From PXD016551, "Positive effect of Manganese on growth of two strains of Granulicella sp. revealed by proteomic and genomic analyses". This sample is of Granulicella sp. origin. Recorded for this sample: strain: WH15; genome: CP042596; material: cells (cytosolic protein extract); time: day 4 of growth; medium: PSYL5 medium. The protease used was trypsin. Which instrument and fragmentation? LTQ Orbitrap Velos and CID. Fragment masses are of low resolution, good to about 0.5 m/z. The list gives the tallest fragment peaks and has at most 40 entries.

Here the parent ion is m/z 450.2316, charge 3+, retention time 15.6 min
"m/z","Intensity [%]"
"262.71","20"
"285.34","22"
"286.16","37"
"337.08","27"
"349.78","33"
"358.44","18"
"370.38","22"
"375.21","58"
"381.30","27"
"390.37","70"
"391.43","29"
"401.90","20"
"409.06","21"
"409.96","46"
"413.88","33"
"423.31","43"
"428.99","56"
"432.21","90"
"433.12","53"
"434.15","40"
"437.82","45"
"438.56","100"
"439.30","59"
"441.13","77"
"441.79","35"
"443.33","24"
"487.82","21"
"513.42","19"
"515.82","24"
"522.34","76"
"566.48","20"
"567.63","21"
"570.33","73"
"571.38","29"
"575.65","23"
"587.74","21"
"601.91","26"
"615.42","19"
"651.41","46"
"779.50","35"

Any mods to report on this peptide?
Modified: yes (oxidation on M8).

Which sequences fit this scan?
AKQIEQEM(ox)VEK
Assignment confidence: confident
Other contenders: none in contention

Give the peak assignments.
* 286.16 = b5(2+)
* 349.78 = b6(2+)
* 375.21 = y3
* 381.30 = y6-H2O(2+)
* 390.37 = y6(2+)
* 441.13 = b4
* 487.82 = b8(2+)
* 522.34 = y4
* 566.48 = y9-H2O(2+)
* 570.33 = b5
* 571.38 = b5 M+1
* 575.65 = y9(2+)
* 601.91 = b10(2+)
* 651.41 = y5
* 779.50 = y6

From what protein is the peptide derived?
DNA-directed RNA polymerase subunit beta (rpoB, A0A4Q0T5U3, Granulicella sibirica), residues 1059 to 1069.

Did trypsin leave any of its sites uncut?
Missed cleavage count: 1; located after K2.

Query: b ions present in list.
b4, b5, b6, b8 and b10.